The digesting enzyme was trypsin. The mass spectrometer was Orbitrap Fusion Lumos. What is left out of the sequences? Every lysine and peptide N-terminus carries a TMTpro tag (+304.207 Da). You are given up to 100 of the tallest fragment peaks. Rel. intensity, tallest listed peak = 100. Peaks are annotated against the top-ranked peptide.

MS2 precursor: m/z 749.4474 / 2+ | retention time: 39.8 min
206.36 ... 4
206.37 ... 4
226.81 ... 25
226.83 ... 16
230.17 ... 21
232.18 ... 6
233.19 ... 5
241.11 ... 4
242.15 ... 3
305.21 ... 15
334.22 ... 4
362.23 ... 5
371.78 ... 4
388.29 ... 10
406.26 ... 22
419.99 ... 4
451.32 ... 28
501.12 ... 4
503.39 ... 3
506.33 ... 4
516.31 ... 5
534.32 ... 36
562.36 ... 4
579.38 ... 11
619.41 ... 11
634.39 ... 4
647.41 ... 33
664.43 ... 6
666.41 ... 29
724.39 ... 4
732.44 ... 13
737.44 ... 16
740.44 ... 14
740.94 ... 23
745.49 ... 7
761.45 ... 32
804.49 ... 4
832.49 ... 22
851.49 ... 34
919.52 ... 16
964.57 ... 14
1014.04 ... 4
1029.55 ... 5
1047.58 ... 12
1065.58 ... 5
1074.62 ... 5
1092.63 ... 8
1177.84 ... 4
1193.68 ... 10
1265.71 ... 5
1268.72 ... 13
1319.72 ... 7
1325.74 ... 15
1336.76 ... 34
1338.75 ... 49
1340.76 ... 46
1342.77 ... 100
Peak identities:
ion	m/z
b2	534.32
y5	851.49
b3	647.41
b4	761.45
y3	666.41
y1	451.32
parent-NH3²⁺	740.94
b1	406.26
b5	832.49
y4	737.44
b6	919.52
cleaved tag	305.21
y6	964.57
parent-H2O²⁺	740.44
b7	1047.58
a3	619.41
y2	579.38
y7	1092.63
y7-H2O	1074.62
b2-H2O	516.31
a5	804.49
a2	506.33
y2-NH3	562.36
QI internal	242.15
Best match: TQINASQK
Assignment confidence: high
Elemental formula: C52[13C]14H114N14[15N]4O20 | Calculated monoisotopic mass: 1496.8808 Da | Error: -0.4 ppm | Share of listed intensity explained: 47% | Bonds covered: 7 of 7 | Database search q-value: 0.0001 | Neutral mass: 1496.880 Da | Residues whose order the peaks leave open: none